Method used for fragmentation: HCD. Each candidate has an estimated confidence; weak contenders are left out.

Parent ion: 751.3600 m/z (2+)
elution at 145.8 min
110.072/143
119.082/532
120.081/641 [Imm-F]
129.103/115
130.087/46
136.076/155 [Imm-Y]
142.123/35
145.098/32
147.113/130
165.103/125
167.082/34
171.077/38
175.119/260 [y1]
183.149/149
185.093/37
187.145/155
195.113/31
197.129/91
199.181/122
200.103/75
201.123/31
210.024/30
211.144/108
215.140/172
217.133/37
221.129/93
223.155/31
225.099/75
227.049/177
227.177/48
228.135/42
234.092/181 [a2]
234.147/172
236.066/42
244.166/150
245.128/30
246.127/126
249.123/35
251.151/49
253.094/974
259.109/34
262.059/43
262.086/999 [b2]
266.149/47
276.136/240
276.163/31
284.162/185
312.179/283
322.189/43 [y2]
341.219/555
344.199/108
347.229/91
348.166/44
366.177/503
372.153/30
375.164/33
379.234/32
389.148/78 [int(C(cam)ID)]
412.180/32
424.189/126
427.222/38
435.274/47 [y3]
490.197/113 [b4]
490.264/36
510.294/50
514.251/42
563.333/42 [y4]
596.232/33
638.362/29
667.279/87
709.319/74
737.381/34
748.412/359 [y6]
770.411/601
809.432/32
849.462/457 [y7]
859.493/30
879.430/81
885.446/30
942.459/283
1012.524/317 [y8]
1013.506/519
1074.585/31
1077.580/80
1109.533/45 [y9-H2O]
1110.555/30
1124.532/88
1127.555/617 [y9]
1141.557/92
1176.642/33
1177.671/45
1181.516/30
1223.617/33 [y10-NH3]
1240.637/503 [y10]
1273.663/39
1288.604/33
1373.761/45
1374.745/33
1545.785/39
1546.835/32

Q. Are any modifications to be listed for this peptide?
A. Yes (carbamidomethylation on C2).

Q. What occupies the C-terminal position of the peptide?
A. The residue is arginine (R).

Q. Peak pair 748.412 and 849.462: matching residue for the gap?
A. The residue matching the gap of 101.050 is threonine (T), residue mass 101.048.

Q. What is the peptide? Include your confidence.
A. TC(cam)IDYTGQQLFR (near certain, 99%)

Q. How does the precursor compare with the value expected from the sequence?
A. theoretical_mz=751.3588; error=+1.6 ppm.